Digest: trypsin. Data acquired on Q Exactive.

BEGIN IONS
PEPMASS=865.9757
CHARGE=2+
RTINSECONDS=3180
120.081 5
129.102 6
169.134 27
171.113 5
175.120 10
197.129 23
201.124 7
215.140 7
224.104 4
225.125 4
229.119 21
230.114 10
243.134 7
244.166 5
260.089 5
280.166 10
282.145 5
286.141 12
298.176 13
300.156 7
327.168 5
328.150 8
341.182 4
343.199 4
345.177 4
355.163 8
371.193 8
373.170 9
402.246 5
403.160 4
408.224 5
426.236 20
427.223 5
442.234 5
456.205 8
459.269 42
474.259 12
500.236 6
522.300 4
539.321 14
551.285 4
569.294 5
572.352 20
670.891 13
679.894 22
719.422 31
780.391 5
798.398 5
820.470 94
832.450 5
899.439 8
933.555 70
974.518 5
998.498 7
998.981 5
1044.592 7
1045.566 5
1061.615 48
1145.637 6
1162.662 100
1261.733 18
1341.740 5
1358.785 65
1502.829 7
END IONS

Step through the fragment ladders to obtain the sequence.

The precursor, m/z 865.9757 with charge state 2+, has neutral mass 1729.937 Da.

y ladder (C-terminus first), start = water + proton (19.018):
y1 175.120: +156.102 = R
y3 402.246: +227.126 = a gap, perhaps A + R, or L/I + N, or Q + V
y4 459.269: +57.023 = G
y5 572.352: +113.083 = L/I
y6 719.422: +147.070 = F
y7 820.470: +101.048 = T
y8 933.555: +113.085 = L/I
y9 1061.615: +128.060 = Q
y10 1162.662: +101.047 = T
y11 1261.733: +99.071 = V
y12 1358.785: +97.052 = P
y14 1502.829: +144.044 = a gap, perhaps G + S
Last y ion to whole peptide (MH+): 228.12 = a gap, perhaps D + L/I, or E + V

b series from the N-terminal end, starting value H+ (1.007):
b2 229.119: +228.112 = a gap, perhaps D + L/I, or E + V, or M + P
b3 286.141: +57.022 = G
b4 373.170: +87.029 = S
b6 569.294: +196.124 = a gap, perhaps P + V
b8 798.398: +229.104 = a gap, perhaps Q + T

These singly charged ions give only part of the sequence: [228.112 Da]GSPVTQLTFLG[227.126 Da]R. Leu and Ile weigh the same, so both are written L.

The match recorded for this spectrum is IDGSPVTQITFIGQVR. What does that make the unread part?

228.112: ID, 228.111 by calculation
227.126: QV, 227.127 by calculation
The peptide's calculated mass is 1729.936 Da.

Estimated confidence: 99%
Fragment annotation: 175.120 -> y1, 402.246 -> y3, 459.269 -> y4, 572.352 -> y5, 719.422 -> y6, 820.470 -> y7, 933.555 -> y8, 1061.615 -> y9, 1162.662 -> y10, 1261.733 -> y11, 1358.785 -> y12, 679.894 -> y12 2+, 1502.829 -> y14, 229.119 -> b2, 286.141 -> b3, 373.170 -> b4, 569.294 -> b6, 798.398 -> b8, 1044.592 -> y9-NH3, 522.300 -> y9-H2O 2+, 1145.637 -> y10-NH3, 670.891 -> y12-H2O 2+, 355.163 -> b4-H2O, 551.285 -> b6-H2O, 780.391 -> b8-H2O, 201.124 -> a2, 345.177 -> a4, 169.134 -> int PV-CO, 171.113 -> int IG, 197.129 -> int PV, 215.140 -> int IT, 230.114 -> int TQ, 260.089 -> int DGS, 280.166 -> int PVT-H2O, 298.176 -> int PVT, 341.182 -> int GSPV, 343.199 -> int TQI, 426.236 -> int PVTQ, 539.321 -> int PVTQI, 120.081 -> Imm-F